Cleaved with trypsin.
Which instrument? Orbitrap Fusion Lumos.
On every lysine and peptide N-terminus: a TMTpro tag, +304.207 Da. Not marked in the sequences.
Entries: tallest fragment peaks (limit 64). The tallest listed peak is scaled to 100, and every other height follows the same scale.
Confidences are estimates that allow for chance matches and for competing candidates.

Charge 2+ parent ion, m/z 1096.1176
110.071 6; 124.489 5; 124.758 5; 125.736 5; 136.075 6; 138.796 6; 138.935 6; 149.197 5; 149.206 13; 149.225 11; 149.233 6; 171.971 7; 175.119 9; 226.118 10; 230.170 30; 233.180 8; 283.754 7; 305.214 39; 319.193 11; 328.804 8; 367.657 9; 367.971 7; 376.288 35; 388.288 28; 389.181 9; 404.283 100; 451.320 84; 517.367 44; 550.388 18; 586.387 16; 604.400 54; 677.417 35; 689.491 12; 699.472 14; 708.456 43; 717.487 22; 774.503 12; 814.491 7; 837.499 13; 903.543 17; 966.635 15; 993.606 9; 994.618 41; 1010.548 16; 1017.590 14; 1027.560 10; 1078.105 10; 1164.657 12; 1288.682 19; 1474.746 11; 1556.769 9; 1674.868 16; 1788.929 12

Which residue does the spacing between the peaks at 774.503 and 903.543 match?
The observed gap, 129.040, agrees with the residue mass of glutamate (E), 129.043.

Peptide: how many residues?
15 amino acid residues.

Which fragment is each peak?
b1 at 404.283, y1 at 451.320, b3 at 604.400, b2 at 517.367, y4 at 708.456, tag ion at 305.214, a1 at 376.288, b4 at 717.487, y9 at 1288.682, y2 at 550.388, b6 at 903.543, y6-NH3 at 1010.548, b3-H2O at 586.387, y13 at 1674.868, b8 at 1017.590, b4-H2O at 699.472, y5 at 837.499, a4 at 689.491, b5 at 774.503, b9 at 1164.657, y11 at 1474.746

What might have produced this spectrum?
VLSIGEGGFW[Trp->Kynurenin]EGTVK 90%